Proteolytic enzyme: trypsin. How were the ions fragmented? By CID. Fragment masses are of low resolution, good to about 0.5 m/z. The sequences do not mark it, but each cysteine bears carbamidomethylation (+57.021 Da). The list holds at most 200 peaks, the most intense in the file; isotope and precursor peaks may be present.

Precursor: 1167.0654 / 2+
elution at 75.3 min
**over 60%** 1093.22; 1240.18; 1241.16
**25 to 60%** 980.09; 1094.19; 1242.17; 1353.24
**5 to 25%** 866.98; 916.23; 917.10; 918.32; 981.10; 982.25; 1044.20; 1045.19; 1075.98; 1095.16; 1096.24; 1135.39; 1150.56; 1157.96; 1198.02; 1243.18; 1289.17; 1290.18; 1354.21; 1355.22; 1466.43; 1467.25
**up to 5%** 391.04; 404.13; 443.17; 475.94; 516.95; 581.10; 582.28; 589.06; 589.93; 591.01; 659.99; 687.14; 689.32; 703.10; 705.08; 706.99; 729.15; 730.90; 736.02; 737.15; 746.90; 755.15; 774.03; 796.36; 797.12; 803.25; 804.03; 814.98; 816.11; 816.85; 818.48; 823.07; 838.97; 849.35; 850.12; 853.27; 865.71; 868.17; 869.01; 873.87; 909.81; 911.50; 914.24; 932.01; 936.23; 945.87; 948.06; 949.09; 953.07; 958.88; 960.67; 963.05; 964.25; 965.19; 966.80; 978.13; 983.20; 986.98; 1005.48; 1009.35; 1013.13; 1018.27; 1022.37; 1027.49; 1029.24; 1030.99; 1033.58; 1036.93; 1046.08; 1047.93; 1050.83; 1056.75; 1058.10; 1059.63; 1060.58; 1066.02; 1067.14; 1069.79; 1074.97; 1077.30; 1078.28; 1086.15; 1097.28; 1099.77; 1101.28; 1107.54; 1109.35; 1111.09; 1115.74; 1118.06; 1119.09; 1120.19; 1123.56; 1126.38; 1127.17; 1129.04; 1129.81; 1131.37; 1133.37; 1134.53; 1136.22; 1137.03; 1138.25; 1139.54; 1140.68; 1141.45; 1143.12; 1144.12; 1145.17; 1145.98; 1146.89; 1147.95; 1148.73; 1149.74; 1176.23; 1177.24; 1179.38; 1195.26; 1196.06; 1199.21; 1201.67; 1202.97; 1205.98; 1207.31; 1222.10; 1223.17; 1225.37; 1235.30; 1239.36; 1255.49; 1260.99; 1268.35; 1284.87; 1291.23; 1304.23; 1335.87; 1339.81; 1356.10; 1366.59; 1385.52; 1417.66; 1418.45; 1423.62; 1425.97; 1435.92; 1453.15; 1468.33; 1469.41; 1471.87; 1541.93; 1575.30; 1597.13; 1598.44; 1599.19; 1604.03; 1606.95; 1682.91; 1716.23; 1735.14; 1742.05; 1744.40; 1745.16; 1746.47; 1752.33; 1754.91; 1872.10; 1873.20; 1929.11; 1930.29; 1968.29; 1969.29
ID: LAM(+15.99)QEFMILPVGATSFSEAM(+15.99)K
Confidence: very likely
Next best: LAMQEFM(+15.99)ILPVGATSFSEAM(+15.99)K, long shot
Modifications: oxidation on M3 and oxidation on M20; Formula: C103H165N23O32S3; Calculated monoisotopic mass: 2332.1153 Da; Share of listed intensity explained: 49%; Cleavages seen: 9 of 20; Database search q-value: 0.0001; Precursor neutral mass: 2332.116 Da; Order not shown by the fragments: L1-E5, F6-M7, G12-A13, S15-F16, S17-K21
Explained peaks (best match):
475.94,y4-18
581.10,y5
589.06,b5
589.93,b5 M+1
797.12,y7-18
814.98,y7
866.98,b7
868.17,b7 M+1
916.23,y8
917.10,y8 M+1
963.05,b8-17
980.09,b8
981.10,b8 M+1
1044.20,y10
1093.22,b9
1094.19,b9 M+1
1143.12,y11
1144.12,y11 M+1
1240.18,y12
1241.16,y12 M+1
1353.24,y13
1354.21,y13 M+1
1466.43,y14
1467.25,y14 M+1
1744.40,y16